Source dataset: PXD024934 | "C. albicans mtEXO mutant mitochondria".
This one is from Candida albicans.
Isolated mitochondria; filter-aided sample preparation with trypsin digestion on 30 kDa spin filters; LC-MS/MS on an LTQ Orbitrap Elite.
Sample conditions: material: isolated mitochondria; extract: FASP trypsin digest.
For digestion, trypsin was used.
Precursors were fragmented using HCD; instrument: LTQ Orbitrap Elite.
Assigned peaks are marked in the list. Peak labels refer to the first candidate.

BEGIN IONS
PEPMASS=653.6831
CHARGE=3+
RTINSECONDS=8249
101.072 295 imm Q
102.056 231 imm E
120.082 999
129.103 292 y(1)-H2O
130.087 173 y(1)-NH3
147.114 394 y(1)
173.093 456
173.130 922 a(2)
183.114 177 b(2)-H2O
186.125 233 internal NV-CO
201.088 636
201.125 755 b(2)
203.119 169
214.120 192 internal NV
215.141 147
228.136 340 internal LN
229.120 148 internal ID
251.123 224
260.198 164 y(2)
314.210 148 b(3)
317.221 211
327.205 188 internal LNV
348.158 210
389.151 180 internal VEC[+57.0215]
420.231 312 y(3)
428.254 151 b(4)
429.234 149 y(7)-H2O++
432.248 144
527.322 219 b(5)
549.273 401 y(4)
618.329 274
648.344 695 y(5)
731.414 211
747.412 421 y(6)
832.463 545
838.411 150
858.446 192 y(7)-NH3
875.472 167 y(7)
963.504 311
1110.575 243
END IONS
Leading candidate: SLLNVIDNSGAQVVEC[+57.0215]IK
Chance of being right: 99%
Mods: carbamidomethylation on C16
Formula: C83H143N23O29S
Precursor mass error: +6.7 ppm
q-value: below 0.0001
Protein: Large ribosomal subunit protein uL14m (CAALFM_C500130CA, A0A1D8PMU5)
Protein positions: 6-23
Taxon: Candida albicans
Neutral mass: 1958.027 Da
Stretches of unproven order: S1-L2, I6-A11